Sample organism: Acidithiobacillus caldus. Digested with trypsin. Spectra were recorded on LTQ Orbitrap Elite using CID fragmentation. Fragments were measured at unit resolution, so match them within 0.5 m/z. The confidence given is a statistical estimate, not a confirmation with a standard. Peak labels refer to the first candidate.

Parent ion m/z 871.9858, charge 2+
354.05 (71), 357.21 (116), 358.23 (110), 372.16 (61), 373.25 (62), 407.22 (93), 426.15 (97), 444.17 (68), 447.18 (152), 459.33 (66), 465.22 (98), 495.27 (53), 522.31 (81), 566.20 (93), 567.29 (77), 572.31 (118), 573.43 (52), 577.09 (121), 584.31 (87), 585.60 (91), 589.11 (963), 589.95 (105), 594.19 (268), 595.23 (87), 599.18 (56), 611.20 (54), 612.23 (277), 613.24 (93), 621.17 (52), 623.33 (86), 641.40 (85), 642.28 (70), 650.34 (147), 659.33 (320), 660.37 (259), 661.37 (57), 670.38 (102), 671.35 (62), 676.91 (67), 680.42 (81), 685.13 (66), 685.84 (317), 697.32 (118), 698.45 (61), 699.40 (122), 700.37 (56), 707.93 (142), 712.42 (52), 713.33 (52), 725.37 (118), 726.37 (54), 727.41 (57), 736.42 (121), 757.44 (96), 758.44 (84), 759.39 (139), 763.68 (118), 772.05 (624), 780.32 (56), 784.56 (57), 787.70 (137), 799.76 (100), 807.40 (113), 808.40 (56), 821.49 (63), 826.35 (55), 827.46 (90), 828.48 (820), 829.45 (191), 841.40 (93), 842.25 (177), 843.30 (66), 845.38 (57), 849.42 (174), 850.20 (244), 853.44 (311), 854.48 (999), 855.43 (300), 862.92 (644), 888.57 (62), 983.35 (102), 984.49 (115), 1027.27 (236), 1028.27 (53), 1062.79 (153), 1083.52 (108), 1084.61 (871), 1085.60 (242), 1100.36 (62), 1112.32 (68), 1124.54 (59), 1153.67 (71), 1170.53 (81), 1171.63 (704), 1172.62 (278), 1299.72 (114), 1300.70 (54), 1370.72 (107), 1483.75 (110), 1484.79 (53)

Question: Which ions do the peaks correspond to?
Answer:
373.25  y3+
426.15  b5-H2O+
444.17  b5+
572.31  b6+
641.40  b7-H2O+ or y12-H2O++
650.34  y12++
659.33  b7+
660.37  y6+
661.37  y6+ M+1
685.84  b14++
707.93  y13++
727.41  y14-H2O++
736.42  y14++
759.39  y7+
772.05  y15++
821.49  y16++
827.46  a9+
862.92  parent-H2O++
888.57  y8+
984.49  b10+
1083.52  b11+
1084.61  y10+
1085.60  y10+ M+1
1170.53  b12+
1171.63  y11+
1172.62  y11+ M+1
1299.72  y12+
1300.70  y12+ M+1
1370.72  b14+
1483.75  b15+
1484.79  b15+ M+1

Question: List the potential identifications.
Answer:
- TVAGDKSPVEVSAEILK (0.99)

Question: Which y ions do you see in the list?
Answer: y3, y6, y7, y8, y10, y11, y12, y13, y14, y15 and y16.